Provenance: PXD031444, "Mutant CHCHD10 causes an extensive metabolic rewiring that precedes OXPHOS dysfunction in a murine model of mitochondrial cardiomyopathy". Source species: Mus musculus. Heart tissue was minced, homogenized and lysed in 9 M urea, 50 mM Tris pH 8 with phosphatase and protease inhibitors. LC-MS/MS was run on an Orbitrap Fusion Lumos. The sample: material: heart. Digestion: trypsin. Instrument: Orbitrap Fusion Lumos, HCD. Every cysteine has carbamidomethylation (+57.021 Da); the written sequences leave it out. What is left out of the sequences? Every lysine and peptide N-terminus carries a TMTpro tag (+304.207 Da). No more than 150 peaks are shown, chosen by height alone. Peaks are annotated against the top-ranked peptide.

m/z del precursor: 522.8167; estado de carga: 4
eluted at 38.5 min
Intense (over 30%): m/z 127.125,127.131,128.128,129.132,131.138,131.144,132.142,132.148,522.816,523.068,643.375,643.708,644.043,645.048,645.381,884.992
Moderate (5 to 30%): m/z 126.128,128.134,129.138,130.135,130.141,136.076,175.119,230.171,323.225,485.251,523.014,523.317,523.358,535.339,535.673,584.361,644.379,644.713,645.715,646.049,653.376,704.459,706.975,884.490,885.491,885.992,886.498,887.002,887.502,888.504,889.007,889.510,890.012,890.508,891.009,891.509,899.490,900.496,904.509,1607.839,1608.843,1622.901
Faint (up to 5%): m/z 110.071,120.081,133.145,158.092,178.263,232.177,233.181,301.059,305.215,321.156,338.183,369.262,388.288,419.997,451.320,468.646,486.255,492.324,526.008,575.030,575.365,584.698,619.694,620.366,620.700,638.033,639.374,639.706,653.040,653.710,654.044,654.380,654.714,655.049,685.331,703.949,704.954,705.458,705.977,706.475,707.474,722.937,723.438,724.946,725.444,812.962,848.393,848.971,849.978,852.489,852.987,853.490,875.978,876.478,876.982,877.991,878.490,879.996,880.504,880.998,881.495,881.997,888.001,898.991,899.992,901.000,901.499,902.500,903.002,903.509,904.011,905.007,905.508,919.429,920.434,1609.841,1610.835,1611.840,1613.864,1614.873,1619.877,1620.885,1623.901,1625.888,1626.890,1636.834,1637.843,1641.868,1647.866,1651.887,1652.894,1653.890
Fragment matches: [(175.119, "y1 +R"), (338.183, "y2 +Y"), (485.251, "y3 +F"), (685.331, "y5 +AE"), (848.393, "y6 +Y"), (919.429, "y7 +A"), (369.262, "b1++ +K"), (468.646, "b4+++ +KAY"), (492.324, "b5+++ +A"), (535.339, "b6+++ +E"), (584.361, "b7+++ +F"), (158.092, "y1-NH3"), (321.156, "y2-NH3"), (522.816, "precursor++++"), (120.081, "imm F"), (136.076, "imm Y"), (305.215, "intact tag"), (126.128, "tag reporter"), (127.125, "tag reporter"), (127.131, "tag reporter"), (128.128, "tag reporter"), (128.134, "tag reporter"), (129.132, "tag reporter"), (129.138, "tag reporter"), (130.135, "tag reporter"), (130.141, "tag reporter"), (131.138, "tag reporter"), (131.144, "tag reporter"), (132.142, "tag reporter"), (132.148, "tag reporter"), (133.145, "tag reporter"), (486.255, "y3 isotope"), (523.068, "precursor++++ isotope"), (523.317, "precursor++++ 2nd isotope"), (535.673, "b6+++ isotope"), (584.698, "b7+++ isotope"), (920.434, "y7 isotope")]
First choice: KKAYAEFYR (99%)
Calculated monoisotopic mass: 2087.2349 Da
Precursor mass error: +1.3 ppm
Intensity explained: 50%
Backbone bonds with an ion: 8 of 8
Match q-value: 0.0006
Protein: Cytochrome c oxidase subunit 6C (Cox6c, Q9CPQ1)
Taxon: Mus musculus